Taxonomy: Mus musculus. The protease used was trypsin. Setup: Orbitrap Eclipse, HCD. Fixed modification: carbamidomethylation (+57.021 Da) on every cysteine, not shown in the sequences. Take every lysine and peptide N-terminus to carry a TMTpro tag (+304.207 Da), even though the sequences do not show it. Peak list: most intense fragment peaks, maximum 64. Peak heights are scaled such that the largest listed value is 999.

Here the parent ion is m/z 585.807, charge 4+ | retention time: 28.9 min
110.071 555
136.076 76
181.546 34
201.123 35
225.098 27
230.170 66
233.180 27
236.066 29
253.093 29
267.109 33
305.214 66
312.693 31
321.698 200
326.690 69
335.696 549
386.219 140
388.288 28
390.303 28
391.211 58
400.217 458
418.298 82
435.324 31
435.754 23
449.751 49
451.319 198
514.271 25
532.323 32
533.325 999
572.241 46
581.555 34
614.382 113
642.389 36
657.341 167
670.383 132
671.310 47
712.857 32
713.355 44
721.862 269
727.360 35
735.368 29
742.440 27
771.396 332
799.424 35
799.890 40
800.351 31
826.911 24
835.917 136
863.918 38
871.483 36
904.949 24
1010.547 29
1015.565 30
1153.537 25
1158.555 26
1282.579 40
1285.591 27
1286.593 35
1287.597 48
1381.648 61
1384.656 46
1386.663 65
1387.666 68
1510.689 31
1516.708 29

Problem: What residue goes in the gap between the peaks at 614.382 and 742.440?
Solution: Gap 128.058: glutamine (Q), residue mass 128.059.

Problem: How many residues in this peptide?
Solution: The peptide has 15 residues.

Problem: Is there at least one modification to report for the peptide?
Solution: No reportable modification.

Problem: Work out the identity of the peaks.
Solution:
- y1 +K, 451.319
- y2 +Y, 614.382
- y3 +Q, 742.440
- y4 +E, 871.483
- y9^2, 657.341
- y10^2 +E, 721.862
- y11^2 +V, 771.396
- y12^2 +E, 835.917
- b1 +L, 418.298
- b2 +D, 533.325
- b3 +H, 670.383
- b3^2, 335.696
- b4 +E, 799.424
- b4^2, 400.217
- b5^2 +V, 449.751
- b6^2 +E, 514.271
- b11^2, 735.368
- b12^2 +E, 799.890
- b13^2 +Q, 863.918
- y10-H2O^2, 712.857
- y10-NH3^2, 713.355
- y12-H2O^2, 826.911
- b3-H2O^2, 326.690
- b4-H2O^2, 391.211
- a1, 390.303
- a3, 642.389
- precursor-NH3^4, 581.555
- int DH-CO, 225.098
- int DH, 253.093
- int HE, 267.109
- H immonium, 110.071
- Y immonium, 136.076
- cleaved tag, 305.214

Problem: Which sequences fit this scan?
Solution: LDHEVEGGRGDEQYK
Confidence: 99%

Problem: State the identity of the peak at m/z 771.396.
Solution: m/z: 771.396 | Ion: y11^2 | Description: the last 11 residues (VEGGRGDEQYK), charge 2+